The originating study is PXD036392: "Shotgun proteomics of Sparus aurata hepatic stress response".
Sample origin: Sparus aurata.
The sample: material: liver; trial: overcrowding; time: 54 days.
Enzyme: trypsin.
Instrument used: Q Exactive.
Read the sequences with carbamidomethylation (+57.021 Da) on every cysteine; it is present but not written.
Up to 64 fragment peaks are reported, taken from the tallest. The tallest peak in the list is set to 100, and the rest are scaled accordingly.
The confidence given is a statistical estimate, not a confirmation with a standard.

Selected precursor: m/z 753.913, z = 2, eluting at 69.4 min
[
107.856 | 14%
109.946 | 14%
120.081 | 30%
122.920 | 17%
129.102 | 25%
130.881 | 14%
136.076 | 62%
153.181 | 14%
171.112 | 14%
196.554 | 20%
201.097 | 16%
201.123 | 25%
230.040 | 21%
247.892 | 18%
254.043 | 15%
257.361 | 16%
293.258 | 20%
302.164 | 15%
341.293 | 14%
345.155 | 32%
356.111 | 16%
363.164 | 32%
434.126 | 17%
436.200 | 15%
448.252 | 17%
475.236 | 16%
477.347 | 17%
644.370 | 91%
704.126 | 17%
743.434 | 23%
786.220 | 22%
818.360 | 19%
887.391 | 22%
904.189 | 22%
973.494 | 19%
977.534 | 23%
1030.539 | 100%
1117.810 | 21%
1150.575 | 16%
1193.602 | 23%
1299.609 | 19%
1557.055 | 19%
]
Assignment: LSLDTSFVPNTGKK
Confidence: 0.90
Theoretical neutral mass: 1505.8090 Da; Backbone bonds with an ion: 5 of 13; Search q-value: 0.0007; From protein: Non-selective voltage-gated ion channel VDAC3 (vdac3, A0A671YLA6); Protein positions: 138-151; Species: Sparus aurata; Measured neutral mass: 1505.811 Da; Order not fixed by the main ion series: L1-S2, D4-T5, S6-F7, P9-K14
Annotated peaks: immonium F 120.081; y1-H2O 129.102; b2 201.123; y6 644.370; y7 743.434; y9 977.534; y11 1193.602